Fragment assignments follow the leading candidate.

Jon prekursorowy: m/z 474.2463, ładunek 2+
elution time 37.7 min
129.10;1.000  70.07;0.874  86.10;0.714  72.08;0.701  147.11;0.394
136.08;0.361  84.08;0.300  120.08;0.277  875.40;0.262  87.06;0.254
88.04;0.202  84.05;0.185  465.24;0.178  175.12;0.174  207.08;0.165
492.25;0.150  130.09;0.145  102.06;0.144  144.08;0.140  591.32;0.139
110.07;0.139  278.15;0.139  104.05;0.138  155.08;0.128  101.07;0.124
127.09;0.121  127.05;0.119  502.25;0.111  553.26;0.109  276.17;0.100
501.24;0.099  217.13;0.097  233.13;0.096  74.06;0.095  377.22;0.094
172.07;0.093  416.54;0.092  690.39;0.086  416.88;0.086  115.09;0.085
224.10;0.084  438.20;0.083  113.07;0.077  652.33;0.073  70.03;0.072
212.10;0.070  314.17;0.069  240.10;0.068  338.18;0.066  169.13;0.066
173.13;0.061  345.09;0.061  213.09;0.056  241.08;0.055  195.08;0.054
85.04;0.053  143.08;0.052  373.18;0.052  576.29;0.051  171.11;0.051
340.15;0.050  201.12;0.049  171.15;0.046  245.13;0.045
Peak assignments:
147.11,y1
278.15,y2
377.22,y3
492.25,y4
591.32,y5
690.39,y6
129.10,y1-H2O
130.09,y1-NH3
240.10,b2-H2O
241.08,b2-NH3
340.15,b3-NH3
553.26,b5-H2O
652.33,b6-H2O
101.07,a1
465.24,precursor-H2O++
314.17,internal-VVD
72.08,imm(V)
84.05,imm(E-H2O)
84.08,imm(K-NH3)
88.04,imm(D)
102.06,imm(E)
104.05,imm(M)
Proposed peptide: QEVVDVMK
Reliability: firm
Modified residues: none
Monoisotopic mass: 946.4794 Da
Error: -1.4 ppm
Intensity explained: 44%
Cleavages seen: 6 of 7
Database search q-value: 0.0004
Source protein: Golgin subfamily A member 4 (GOLGA4, Q13439)
Location: 464-471
Precursor neutral mass: 946.478 Da
Stretches of unproven order: Q1-E2

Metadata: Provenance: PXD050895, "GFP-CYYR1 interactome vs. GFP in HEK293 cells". Taxonomy: Homo sapiens. The protein sample was treated with trypsin for digestion. MS instrument: Q Exactive HF-X | fragmentation: HCD.